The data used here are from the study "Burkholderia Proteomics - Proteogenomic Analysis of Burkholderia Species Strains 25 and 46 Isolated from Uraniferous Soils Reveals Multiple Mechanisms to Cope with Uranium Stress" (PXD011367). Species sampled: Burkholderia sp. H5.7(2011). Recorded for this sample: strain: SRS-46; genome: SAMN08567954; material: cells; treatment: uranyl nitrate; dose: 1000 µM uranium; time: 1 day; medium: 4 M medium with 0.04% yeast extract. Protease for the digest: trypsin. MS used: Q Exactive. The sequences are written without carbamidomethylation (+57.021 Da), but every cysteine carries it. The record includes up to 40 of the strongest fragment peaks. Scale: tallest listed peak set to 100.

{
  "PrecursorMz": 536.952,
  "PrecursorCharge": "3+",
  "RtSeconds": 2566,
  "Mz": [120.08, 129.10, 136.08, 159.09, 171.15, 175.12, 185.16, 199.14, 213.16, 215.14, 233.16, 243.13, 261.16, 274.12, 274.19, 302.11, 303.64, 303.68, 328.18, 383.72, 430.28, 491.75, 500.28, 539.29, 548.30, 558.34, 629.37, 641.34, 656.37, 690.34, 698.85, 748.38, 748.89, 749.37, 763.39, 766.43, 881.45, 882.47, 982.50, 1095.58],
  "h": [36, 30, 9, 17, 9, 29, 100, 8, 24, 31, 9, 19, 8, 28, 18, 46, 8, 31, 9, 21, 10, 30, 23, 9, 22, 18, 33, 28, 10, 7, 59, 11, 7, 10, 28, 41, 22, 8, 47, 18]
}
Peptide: IVDWLTDHAQGVVR
P(correct): 99%
Alternative assignments: nothing close
PTMs: none
Calculated monoisotopic mass: 1607.8420 Da
Share of listed intensity explained: 75%
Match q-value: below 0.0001
Observed mass: 1607.834 Da
Stretches of unproven order: G11-V12
Interpreted peaks:
W immonium 159.09
internal-VV-CO 171.15
y1 175.12
a2 185.16
internal-VV 199.14
b2 213.16
internal-LT 215.14
internal-DW-CO 274.12
y2 274.19
internal-DW 302.11
b3 328.18
y7++ 383.72
y4 430.28
y9++ 491.75
y10-H2O++ 539.29
y10++ 548.30
y5 558.34
y6 629.37
y11++ 641.34
y12-NH3++ 690.34
y12++ 698.85
y13++ 748.38
y7 766.43
y8 881.45
y9 982.50
y10 1095.58